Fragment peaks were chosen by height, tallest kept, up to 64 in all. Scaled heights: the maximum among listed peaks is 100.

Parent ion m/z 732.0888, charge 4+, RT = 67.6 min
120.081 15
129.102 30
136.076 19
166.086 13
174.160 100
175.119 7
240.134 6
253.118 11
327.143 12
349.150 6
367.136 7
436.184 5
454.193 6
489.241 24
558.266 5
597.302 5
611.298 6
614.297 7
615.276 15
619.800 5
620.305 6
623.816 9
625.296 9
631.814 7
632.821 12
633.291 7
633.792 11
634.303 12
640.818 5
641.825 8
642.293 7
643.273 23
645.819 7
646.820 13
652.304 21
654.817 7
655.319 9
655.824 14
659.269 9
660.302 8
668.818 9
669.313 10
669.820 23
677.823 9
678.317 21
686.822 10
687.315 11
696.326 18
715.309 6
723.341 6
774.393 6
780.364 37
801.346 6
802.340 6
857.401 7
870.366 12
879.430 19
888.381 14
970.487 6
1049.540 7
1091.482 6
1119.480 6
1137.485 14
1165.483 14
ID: RSN(+0.98)GDGVGGSISYEYEGFGIVGAYGAADR (80%) or anything else (20%)
Assignments: y1 = 175.119, y5 = 489.241, y6 = 652.304, y7 = 723.341, y8 = 780.364, y9 = 879.430, y11 = 1049.540, b9 = 801.346, b10 = 888.381, b10-H2O = 870.366, b10-NH3^2+ = 436.184, int. GAYG = 349.150, imm F = 120.081, imm Y = 136.076

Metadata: Digest: trypsin. The experiment used Q Exactive HF as its mass spectrometer.